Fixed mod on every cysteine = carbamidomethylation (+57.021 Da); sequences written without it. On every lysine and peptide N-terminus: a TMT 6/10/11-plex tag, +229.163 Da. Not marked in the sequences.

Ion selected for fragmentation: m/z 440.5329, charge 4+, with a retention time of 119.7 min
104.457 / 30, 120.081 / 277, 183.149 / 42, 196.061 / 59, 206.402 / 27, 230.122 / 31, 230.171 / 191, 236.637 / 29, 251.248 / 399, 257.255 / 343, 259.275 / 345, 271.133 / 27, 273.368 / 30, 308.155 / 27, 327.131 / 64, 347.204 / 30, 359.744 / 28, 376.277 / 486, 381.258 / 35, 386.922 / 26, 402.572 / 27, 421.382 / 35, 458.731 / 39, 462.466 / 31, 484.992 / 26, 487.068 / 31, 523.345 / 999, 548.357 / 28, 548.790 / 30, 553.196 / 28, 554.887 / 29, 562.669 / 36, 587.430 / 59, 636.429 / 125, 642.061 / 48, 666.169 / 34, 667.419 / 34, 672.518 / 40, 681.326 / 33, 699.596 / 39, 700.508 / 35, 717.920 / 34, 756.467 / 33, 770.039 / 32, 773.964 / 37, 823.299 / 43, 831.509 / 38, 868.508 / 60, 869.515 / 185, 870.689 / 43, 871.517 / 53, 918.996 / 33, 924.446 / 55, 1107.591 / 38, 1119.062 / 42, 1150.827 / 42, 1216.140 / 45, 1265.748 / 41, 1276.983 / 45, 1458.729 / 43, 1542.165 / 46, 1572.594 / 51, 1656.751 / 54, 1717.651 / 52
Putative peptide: KLPNDPLFK
Probability: 95%
Modifications: only the fixed ones | Molecular formula: C75[13C]12H142N15[15N]3O19 | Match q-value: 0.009 | Measured neutral mass: 1758.102 Da | Order not shown by the fragments: P3-P6
Explained peaks: 120.081 F immonium, 230.171 tag ion, 327.131 int PND, 376.277 y1, 523.345 y2, 587.430 b1, 636.429 y3, 672.518 a2, 700.508 b2

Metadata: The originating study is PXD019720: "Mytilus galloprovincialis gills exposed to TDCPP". Species sampled: Mytilus galloprovincialis. enzyme=trypsin. Source instrument: LTQ Orbitrap Elite.